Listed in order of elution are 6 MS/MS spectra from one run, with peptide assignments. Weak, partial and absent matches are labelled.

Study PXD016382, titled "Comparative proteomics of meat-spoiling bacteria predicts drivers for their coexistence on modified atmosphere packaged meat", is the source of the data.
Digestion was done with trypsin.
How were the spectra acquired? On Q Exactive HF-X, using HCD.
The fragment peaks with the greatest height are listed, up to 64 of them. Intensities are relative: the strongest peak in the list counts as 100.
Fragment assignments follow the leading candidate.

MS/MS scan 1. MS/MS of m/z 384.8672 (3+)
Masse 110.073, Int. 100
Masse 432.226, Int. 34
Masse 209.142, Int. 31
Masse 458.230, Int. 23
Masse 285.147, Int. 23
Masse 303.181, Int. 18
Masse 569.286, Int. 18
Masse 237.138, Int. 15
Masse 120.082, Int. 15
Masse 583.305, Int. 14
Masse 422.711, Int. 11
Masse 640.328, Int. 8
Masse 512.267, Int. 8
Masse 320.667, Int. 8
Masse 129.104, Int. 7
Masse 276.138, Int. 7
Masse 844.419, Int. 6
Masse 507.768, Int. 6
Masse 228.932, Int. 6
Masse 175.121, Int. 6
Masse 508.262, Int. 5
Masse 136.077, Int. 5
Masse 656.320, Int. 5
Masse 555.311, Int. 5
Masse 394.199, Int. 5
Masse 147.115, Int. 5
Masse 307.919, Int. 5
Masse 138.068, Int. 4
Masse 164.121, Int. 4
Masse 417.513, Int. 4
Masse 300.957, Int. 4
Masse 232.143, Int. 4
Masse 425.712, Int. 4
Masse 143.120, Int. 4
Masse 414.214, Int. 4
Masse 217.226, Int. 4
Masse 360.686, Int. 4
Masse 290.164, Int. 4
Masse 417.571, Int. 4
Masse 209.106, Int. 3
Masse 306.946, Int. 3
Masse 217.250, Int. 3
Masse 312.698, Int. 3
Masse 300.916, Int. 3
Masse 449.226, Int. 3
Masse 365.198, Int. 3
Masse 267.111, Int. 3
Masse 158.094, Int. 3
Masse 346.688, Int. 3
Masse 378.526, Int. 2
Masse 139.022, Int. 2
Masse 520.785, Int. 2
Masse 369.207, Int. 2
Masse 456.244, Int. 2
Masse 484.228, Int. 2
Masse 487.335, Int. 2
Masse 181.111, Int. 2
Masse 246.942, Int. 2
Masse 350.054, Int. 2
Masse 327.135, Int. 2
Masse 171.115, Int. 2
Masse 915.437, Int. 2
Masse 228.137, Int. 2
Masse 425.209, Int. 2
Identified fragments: 175.121 y1; 232.143 y2; 303.181 y3; 432.226 y4; 569.286 y5; 285.147 y5 2+; 640.328 y6; 320.667 y6 2+; 394.199 y7 2+; 844.419 y8; 422.711 y8 2+; 458.230 y9 2+; 507.768 y10 2+; 237.138 b2; 365.198 b4; 512.267 b5; 583.305 b6; 360.686 b7 2+; 425.209 b8 2+; 158.094 y1-NH3; 414.214 y4-H2O; 276.138 y5-H2O 2+; 449.226 y9-H2O 2+; 290.164 b3-H2O; 209.142 a2; 555.311 a6; 378.526 prec-H2O 3+; 143.120 int VA-CO; 171.115 int VA; 181.111 int AH-CO; 209.106 int AH; 228.137 int VAG; 267.111 int HE; 110.073 H immonium; 120.082 F immonium; 425.712 b8 2+ 13C
Peptide: HVAGFAHEAGR as its M+1 isotope
Estimated probability: 0.99
Modified residues: none
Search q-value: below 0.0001

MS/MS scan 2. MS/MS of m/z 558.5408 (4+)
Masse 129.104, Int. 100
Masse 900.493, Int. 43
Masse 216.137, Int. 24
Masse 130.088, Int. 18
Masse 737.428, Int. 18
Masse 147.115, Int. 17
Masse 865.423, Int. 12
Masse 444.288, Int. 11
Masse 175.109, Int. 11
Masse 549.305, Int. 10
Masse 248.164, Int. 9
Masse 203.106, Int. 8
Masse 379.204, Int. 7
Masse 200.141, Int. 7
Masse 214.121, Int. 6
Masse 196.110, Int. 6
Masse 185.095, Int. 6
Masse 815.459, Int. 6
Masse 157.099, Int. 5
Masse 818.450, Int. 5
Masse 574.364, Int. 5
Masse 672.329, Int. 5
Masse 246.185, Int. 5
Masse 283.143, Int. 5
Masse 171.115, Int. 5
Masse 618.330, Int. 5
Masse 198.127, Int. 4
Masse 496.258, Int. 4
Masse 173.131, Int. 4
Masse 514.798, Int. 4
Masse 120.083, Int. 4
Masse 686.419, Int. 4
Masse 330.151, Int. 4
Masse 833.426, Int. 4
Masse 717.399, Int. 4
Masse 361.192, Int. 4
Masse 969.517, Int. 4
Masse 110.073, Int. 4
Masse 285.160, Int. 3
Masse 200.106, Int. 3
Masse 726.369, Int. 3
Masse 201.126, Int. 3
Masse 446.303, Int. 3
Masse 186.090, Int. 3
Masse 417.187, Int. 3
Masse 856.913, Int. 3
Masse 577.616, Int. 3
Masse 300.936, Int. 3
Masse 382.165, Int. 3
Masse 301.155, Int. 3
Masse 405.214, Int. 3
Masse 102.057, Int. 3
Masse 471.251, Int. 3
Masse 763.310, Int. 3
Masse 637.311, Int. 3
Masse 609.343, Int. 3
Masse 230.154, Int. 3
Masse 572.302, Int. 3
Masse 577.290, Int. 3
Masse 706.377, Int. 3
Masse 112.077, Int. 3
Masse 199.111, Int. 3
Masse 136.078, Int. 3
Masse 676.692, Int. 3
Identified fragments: 147.115 y1; 405.214 y4; 618.330 y6; 717.399 y7; 471.251 y9 2+; 572.302 y11 2+; 865.423 y16 2+; 577.290 y16 3+; 676.692 y19 3+; 203.106 b2; 129.104 y1-H2O; 130.088 y1-NH3; 301.155 y3-NH3; 637.311 y12-NH3 2+; 833.426 y16-CH4SO 2+; 856.913 y16-NH3 2+; 185.095 b2-H2O; 175.109 a2; 110.073 H immonium
Peptide: TTVAKPDLNM(ox)TTSHVNVSGNK as its M+1 isotope
Estimated probability: 0.90
Modified residues: oxidation on M10
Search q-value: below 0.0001
Organism: Leuconostoc gelidum

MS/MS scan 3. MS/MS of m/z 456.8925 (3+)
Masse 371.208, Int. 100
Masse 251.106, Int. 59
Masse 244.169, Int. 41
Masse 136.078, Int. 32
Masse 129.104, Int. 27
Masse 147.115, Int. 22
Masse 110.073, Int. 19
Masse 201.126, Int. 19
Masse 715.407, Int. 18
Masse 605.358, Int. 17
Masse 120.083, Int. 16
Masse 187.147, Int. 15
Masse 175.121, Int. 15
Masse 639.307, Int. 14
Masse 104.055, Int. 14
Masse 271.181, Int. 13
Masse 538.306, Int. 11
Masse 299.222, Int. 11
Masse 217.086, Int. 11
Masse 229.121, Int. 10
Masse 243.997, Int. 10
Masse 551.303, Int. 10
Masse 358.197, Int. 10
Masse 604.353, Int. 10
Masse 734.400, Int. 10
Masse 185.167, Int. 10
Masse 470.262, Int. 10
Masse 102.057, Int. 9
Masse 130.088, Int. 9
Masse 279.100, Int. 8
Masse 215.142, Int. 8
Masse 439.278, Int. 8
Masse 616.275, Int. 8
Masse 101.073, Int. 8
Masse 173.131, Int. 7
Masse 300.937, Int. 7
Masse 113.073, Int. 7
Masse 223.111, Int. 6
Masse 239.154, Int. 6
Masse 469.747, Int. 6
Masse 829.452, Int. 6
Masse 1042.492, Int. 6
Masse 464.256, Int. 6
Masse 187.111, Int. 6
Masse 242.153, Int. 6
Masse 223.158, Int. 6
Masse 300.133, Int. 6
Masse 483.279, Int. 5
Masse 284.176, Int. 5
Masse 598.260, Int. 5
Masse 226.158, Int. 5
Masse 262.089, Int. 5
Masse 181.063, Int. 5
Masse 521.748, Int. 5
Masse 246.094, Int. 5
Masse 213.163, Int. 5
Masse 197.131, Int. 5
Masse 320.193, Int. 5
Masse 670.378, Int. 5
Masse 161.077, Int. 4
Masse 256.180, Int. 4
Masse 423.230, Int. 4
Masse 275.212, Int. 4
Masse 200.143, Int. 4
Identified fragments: 147.115 y1; 275.212 y2; 715.407 y6; 829.452 y7; 279.100 b2; 129.104 y1-H2O; 130.088 y1-NH3; 251.106 a2; 104.055 M immonium; 136.078 Y immonium
Peptide: DYAGMNPDDIKK as its M+2 isotope
Estimated probability: 0.80

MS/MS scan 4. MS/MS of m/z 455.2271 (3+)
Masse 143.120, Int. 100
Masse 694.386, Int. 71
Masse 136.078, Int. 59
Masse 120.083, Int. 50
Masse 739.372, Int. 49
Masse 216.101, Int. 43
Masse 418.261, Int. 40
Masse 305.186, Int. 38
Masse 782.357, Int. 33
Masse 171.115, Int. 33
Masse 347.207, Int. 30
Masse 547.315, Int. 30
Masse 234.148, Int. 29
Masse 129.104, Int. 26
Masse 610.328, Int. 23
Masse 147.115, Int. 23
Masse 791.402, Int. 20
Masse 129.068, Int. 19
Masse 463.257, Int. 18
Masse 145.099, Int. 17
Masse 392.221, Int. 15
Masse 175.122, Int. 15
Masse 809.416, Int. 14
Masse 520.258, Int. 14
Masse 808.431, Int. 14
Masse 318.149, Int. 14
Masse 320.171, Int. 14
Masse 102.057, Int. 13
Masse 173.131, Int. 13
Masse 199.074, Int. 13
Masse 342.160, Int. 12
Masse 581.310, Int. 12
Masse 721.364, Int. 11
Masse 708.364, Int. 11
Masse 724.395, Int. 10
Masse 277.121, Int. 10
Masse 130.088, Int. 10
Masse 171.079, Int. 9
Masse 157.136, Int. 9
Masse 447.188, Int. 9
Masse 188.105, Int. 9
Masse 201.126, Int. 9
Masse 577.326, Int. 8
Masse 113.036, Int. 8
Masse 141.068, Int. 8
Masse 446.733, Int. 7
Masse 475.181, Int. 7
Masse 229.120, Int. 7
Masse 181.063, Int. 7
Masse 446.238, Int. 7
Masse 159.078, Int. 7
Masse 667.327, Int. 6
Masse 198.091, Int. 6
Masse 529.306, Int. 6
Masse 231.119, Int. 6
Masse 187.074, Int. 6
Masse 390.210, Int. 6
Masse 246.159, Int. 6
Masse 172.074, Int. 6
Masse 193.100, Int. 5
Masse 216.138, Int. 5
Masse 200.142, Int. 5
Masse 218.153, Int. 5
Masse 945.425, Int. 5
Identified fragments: 175.122 y1; 246.159 y2; 347.207 y3; 581.310 y5; 520.258 b4; 667.327 b5; 782.357 b6; 945.425 b7; 102.057 E immonium; 120.083 F immonium; 136.078 Y immonium
Peptide: YREAFDYATAR as its M+1 isotope
Estimated probability: 0.98
Modified residues: none
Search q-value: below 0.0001

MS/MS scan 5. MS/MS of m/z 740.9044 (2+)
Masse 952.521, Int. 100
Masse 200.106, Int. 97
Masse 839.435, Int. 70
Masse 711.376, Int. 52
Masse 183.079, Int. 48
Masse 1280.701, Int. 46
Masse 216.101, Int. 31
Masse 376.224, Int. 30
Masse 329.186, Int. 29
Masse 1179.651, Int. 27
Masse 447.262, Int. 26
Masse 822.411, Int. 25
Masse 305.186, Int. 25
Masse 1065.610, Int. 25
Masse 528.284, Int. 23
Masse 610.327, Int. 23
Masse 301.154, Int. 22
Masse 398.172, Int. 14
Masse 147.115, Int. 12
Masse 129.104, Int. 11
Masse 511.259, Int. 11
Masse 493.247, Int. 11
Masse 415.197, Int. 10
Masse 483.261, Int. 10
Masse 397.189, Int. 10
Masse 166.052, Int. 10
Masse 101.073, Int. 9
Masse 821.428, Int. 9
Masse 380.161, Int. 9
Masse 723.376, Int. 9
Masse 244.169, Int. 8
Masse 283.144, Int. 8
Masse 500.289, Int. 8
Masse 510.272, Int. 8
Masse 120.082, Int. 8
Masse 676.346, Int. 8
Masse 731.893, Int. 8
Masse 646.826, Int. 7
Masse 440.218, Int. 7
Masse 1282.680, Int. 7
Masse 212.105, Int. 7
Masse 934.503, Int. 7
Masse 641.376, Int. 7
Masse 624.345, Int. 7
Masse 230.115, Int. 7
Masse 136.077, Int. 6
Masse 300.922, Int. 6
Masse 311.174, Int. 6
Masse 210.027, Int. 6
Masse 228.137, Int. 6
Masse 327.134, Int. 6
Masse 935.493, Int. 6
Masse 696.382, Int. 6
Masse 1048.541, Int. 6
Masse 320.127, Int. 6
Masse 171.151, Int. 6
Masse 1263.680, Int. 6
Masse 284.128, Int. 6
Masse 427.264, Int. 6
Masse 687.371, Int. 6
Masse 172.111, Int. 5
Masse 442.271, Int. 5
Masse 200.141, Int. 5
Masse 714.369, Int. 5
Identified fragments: 147.115 y1; 305.186 y3; 376.224 y4; 447.262 y5; 610.327 y6; 711.376 y7; 839.435 y8; 952.521 y9; 1065.610 y10; 1179.651 y11; 1280.701 y12; 200.106 b2; 301.154 b3; 415.197 b4; 528.284 b5; 641.376 b6; 129.104 y1-H2O; 821.428 y8-H2O; 822.411 y8-NH3; 934.503 y9-H2O; 935.493 y9-NH3; 1263.680 y12-NH3; 183.079 b2-NH3; 283.144 b3-H2O; 284.128 b3-NH3; 397.189 b4-H2O; 398.172 b4-NH3; 510.272 b5-H2O; 511.259 b5-NH3; 624.345 b6-NH3; 172.111 a2; 500.289 a5; 731.893 prec-NH3 2+; 200.141 int NL-CO; 212.105 int QT-H2O; 216.101 int TN; 228.137 int NL; 230.115 int QT; 311.174 int TNL-H2O; 329.186 int TNL; 442.271 int TNLL; 101.073 Q immonium; 136.077 Y immonium
Peptide: AQTNLLQTYAAGTK as its M+1 isotope
Estimated probability: 0.99
Modified residues: none
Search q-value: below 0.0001
Organism: Leuconostoc gelidum

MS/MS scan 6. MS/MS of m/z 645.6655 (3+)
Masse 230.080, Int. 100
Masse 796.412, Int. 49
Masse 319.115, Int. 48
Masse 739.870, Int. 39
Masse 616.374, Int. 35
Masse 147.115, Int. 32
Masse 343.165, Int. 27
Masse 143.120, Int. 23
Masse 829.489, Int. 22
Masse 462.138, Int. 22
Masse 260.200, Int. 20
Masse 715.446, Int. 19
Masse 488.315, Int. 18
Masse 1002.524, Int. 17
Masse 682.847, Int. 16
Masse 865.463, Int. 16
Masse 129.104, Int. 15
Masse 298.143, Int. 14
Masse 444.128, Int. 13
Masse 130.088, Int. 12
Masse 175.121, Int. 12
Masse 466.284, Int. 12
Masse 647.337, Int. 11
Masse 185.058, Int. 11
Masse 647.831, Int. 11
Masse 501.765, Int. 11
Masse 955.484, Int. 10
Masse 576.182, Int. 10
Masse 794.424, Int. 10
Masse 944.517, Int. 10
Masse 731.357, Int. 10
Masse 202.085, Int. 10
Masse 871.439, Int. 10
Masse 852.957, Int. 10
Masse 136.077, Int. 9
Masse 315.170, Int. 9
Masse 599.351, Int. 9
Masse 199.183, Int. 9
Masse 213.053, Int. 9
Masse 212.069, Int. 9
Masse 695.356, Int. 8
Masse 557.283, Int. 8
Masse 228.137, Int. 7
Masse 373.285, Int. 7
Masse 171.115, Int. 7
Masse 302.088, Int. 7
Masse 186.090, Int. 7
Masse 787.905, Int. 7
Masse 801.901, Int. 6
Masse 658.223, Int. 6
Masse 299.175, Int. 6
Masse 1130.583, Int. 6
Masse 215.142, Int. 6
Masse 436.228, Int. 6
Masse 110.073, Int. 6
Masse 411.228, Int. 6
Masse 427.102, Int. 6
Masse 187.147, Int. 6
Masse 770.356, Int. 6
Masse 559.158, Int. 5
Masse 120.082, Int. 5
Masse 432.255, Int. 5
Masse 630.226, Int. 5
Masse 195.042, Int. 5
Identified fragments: 175.121 y1; 466.284 y3; 695.356 y5; 794.424 y6; 865.463 y7; 1002.524 y8; 501.765 y8 2+; 1130.583 y9; 682.847 y11 2+; 739.870 y12 2+; 796.412 y13 2+; 852.957 y14 2+; 230.080 b2; 343.165 b3; 557.283 y9-NH3 2+; 731.357 y12-NH3 2+; 787.905 y13-NH3 2+; 212.069 b2-H2O; 213.053 b2-NH3; 202.085 a2; 315.170 a3; 143.120 int AV-CO; 171.115 int AV; 186.090 int NA; 228.137 int NI; 299.175 int LNA; 110.073 H immonium; 136.077 Y immonium
Peptide: DNILNAYQHAVNDKYR as its M+1 isotope
Estimated probability: 0.99
Modified residues: none
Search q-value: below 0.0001
Organism: Leuconostoc gasicomitatum